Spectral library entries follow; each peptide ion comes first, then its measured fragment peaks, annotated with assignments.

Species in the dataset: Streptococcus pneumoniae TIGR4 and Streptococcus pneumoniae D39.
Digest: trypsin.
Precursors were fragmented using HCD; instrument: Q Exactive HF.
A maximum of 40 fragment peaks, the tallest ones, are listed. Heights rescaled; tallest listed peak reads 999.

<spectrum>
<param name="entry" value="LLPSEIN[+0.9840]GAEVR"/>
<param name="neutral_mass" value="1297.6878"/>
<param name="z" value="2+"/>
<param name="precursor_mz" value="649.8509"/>
<peak_list>
<pt mz="93.8317" intensity="131"/>
<pt mz="103.0400" intensity="148"/>
<pt mz="157.0969" intensity="201" ion="int PS-CO"/>
<pt mz="167.0813" intensity="182" ion="int PS-H2O"/>
<pt mz="175.1171" intensity="167" ion="y1"/>
<pt mz="185.0914" intensity="414" ion="int PS"/>
<pt mz="199.1806" intensity="427" ion="a2"/>
<pt mz="249.0888" intensity="166"/>
<pt mz="274.1881" intensity="397" ion="y2"/>
<pt mz="277.0865" intensity="301"/>
<pt mz="296.1215" intensity="245"/>
<pt mz="300.9343" intensity="175"/>
<pt mz="314.1358" intensity="433" ion="int PSE"/>
<pt mz="390.1692" intensity="306"/>
<pt mz="409.1763" intensity="237"/>
<pt mz="461.2381" intensity="286"/>
<pt mz="531.2896" intensity="545" ion="y5"/>
<pt mz="532.2851" intensity="412"/>
<pt mz="536.7681" intensity="199" ion="y10++"/>
<pt mz="646.3072" intensity="999" ion="y6"/>
<pt mz="679.3436" intensity="330"/>
<pt mz="759.3909" intensity="518" ion="y7"/>
<pt mz="778.4048" intensity="319"/>
<pt mz="907.4481" intensity="182"/>
<pt mz="975.4808" intensity="266" ion="y9"/>
<pt mz="1072.4888" intensity="218"/>
</peak_list>
</spectrum>
Confidence: 99%